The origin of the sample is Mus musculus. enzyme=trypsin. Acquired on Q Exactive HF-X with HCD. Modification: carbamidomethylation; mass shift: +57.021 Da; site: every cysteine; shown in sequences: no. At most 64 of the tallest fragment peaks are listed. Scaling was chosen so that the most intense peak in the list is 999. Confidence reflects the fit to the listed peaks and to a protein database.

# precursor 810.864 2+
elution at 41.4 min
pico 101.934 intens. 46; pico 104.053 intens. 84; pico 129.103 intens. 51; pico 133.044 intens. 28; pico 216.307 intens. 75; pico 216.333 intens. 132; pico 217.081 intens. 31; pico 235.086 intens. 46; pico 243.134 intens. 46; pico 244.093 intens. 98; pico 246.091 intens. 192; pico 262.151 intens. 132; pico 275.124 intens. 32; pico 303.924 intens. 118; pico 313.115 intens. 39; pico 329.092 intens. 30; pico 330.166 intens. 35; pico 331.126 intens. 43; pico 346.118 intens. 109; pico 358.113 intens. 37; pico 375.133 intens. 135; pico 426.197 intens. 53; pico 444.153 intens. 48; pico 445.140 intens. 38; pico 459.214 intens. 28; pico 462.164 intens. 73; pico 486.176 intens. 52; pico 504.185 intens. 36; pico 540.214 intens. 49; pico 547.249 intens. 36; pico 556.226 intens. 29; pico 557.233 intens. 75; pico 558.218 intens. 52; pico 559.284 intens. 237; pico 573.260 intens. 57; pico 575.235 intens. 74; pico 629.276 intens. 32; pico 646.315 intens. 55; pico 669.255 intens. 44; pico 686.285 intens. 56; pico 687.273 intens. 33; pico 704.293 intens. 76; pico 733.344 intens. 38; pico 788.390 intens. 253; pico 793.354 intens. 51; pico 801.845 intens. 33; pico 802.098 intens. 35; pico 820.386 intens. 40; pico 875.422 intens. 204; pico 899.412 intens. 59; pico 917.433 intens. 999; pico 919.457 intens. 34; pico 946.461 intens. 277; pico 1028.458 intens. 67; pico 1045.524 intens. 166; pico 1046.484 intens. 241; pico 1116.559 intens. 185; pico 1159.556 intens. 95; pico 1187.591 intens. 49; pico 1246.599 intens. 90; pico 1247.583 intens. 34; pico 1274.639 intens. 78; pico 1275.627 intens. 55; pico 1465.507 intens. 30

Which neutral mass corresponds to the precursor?
Neutral mass = 2 × (m/z − 1.00728) = 1619.713 Da.

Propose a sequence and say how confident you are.
MNESLEPSSSPGSNGK (very high, 99%)

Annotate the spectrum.
917.433 y10 | 1046.484 y11 | 559.284 y6 | 246.091 b2 | 375.133 b3 | 244.093 internal NE | 1159.556 y12 | 1246.599 y13 | 104.053 immonium M | 704.293 b6 | 557.233 b5-H2O | 462.164 b4 | 1028.458 y11-H2O | 899.412 y10-H2O | 686.285 b6-H2O | 646.315 y7 | 558.218 b5-NH3 | 129.103 y1-H2O | 444.153 b4-H2O | 243.134 internal LE | 331.126 internal NES | 820.386 y9 | 313.115 internal NES-H2O | 733.344 y8 | 445.140 b4-NH3 | 358.113 b3-NH3 | 330.166 internal ESL | 687.273 b6-NH3 | 801.845 precursor-H2O++ | 217.081 internal ES | 459.214 y10++

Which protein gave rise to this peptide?
Ras-related protein Rab-3D (Rab3d, P35276), residues 187 to 202.